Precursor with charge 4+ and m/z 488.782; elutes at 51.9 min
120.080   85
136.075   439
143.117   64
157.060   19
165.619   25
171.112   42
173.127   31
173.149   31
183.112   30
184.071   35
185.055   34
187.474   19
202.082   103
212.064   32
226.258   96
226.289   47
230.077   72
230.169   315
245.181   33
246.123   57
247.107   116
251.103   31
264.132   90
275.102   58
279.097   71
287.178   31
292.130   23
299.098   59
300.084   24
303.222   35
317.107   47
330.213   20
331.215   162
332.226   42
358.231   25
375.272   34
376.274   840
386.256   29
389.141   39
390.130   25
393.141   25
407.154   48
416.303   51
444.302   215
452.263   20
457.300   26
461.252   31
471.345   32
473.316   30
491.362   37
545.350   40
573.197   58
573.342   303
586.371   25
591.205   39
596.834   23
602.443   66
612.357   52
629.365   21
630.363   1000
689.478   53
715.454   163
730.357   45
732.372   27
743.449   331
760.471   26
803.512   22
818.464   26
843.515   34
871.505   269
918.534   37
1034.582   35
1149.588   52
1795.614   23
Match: [TMT6plex]-TLEGIQYDNSILK[TMT6plex], probability 0.99
Modifications: a TMT 6/10/11-plex tag on the N-terminus and a TMT 6/10/11-plex tag on K13
Formula: C82[13C]8H148N18[15N]2O27
Theoretical neutral mass: 1951.1032 Da
Share of listed intensity explained: 79%
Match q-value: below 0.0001
Protein's organism: Homo sapiens
Measured neutral mass: 1951.099 Da
Order not shown by the fragments: none
Annotation:
376.274	y1 +K[TMT6plex]
245.181	y2++ +L
602.443	y3 +I
689.478	y4 +S
803.512	y5 +N
918.534	y6 +D
331.215	b1 +[TMT6plex]-T
444.302	b2 +L
573.342	b3 +E
630.363	b4 +G
743.449	b5 +I
871.505	b6 +Q
1034.582	b7 +Y
1149.588	b8 +D
471.345	y2-H2O
596.834	y8-NH3++
612.357	b4-H2O
303.222	a1
416.303	a2
545.350	a3
715.454	a5
843.515	a6
143.117	int GI-CO
171.112	int GI
184.071	int NS-H2O
202.082	int NS
230.077	int DN
251.103	int YD-CO
264.132	int QY-CO
279.097	int YD
292.130	int QY
299.098	int DNS-H2O
317.107	int DNS
393.141	int YDN
407.154	int QYD
136.075	Y immonium
230.169	intact tag

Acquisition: The sample was prepared from Homo sapiens. Conditions of this sample: strain: SaOS-2; material: osteosarcoma cells; tmt mix: MST4 overexpression and empty vector control, three replicates each. The enzyme used for digestion was trypsin. Spectra were acquired by HCD fragmentation; the instrument was Orbitrap Fusion.